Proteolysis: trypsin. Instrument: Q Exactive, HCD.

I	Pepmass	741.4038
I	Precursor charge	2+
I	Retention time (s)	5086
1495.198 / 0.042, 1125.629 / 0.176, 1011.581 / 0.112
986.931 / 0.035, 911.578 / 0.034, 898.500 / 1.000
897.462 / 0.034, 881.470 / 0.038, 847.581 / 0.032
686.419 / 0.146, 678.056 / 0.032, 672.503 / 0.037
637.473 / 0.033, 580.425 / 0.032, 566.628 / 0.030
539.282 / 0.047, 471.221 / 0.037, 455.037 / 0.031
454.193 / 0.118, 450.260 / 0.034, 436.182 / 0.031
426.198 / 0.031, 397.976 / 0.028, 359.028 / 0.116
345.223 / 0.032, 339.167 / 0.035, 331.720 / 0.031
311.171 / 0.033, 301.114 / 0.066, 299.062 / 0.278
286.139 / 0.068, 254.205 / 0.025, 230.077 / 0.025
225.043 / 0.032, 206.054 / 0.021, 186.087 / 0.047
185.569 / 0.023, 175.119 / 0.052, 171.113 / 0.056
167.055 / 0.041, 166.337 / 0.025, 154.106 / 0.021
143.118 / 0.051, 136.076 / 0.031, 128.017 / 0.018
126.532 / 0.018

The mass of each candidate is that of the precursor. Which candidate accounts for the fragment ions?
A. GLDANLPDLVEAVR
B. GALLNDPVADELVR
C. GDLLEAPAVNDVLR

Answer: A, GLDANLPDLVEAVR. Matched b and y ions stand at 9 for A, 2 for B and 2 for C.

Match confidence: 99%
Annotated peaks:
ion	m/z
a2	143.118
b2	171.113
y1	175.119
internal AN	186.087
b3	286.139
internal DAN	301.114
b4-H2O	339.167
y3	345.223
b5-NH3	454.193
b5	471.221
y6	686.419
y8-NH3	881.470
y8	898.500
y9	1011.581
y10	1125.629